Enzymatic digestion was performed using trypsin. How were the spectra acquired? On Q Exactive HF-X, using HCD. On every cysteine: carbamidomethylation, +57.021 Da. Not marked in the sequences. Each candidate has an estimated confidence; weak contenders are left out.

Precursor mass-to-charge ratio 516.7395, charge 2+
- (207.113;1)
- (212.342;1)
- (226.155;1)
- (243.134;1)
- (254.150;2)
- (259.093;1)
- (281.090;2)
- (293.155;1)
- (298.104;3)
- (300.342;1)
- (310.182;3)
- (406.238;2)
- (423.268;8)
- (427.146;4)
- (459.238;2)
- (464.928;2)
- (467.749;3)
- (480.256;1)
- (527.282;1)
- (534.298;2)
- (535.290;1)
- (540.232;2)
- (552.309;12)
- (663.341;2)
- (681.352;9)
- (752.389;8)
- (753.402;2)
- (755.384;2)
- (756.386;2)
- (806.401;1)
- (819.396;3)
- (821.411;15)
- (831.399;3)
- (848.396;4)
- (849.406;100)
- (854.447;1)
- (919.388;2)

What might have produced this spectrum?
#1 LS[+79.9663]AEELER[+6.0201]	0.99

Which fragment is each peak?
b3-H3PO4: 254.150
b2: 281.090
y2-NH3: 293.155
y2: 310.182
y3-NH3: 406.238
y3: 423.268
precursor-H3PO4++: 467.749
y4-H2O: 534.298
y4: 552.309
y5-H2O: 663.341
y5: 681.352
y6: 752.389
y7-H3PO4: 821.411
y7: 919.388

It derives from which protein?
Pre-mRNA-splicing factor CWC25 homolog (CWC25, Q9NXE8), residues 336 to 343.

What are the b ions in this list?
b2.

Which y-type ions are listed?
y2, y3, y4, y5, y6 and y7.

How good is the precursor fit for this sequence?
Theoretical m/z 516.7389; mass error +1.2 ppm.